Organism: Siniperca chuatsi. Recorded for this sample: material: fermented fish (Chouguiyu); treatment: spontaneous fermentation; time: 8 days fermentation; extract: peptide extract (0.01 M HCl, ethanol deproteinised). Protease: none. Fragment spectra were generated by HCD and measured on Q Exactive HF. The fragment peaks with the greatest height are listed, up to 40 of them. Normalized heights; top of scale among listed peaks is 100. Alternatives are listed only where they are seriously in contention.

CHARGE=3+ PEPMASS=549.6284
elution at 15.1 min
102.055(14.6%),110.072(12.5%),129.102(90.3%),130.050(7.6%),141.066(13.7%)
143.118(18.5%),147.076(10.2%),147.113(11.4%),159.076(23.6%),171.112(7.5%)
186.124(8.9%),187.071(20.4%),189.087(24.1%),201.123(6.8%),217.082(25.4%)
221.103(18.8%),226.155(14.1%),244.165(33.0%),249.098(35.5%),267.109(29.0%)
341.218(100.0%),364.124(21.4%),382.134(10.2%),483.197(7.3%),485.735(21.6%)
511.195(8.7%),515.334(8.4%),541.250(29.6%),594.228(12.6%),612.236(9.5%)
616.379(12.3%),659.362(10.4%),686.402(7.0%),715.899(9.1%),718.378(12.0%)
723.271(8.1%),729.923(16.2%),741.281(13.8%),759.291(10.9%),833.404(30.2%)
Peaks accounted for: y4 (515.334), y5 (616.379), y11(2+) (659.362), y12(2+) (715.899), b2 (217.082), a2 (189.087), imm E (102.055)
Peptide candidates: {"SELKSKNDETVRQL": "highly likely"}
PTMs: none | Elemental formula: C68H119N21O26 | Precursor mass error: -0.1 ppm | Backbone bonds with an ion: 4 of 13 | Observed mass: 1645.863 Da